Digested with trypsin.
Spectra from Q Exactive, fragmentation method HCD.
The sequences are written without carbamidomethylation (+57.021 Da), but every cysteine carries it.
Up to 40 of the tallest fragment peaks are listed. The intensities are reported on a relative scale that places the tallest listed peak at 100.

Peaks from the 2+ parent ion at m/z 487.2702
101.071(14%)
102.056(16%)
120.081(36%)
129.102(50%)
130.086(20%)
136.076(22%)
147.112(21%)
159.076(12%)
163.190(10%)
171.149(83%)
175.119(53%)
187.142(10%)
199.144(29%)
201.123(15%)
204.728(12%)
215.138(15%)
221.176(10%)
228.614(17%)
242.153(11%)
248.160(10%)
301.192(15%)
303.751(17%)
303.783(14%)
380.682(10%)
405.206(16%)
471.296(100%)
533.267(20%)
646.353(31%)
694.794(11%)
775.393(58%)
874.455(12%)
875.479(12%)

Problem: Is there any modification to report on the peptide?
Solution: No, there is none to report.

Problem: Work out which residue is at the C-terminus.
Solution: Residue: arginine (R).

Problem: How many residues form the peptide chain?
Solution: The peptide is 8 residues long.

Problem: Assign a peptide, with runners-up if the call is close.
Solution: VVEIQTER [99%]

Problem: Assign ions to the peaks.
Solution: imm Q = 101.07; imm E = 102.06; a2 = 171.15; y1 = 175.12; b2 = 199.14; y3 = 405.21; y4 = 533.27; y5 = 646.35; y6 = 775.39; y7 = 874.46

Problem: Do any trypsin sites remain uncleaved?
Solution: Count: 0.

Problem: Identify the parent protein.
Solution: Spectrin beta chain (beta-Spec, M9PF16), residues 2150 to 2157.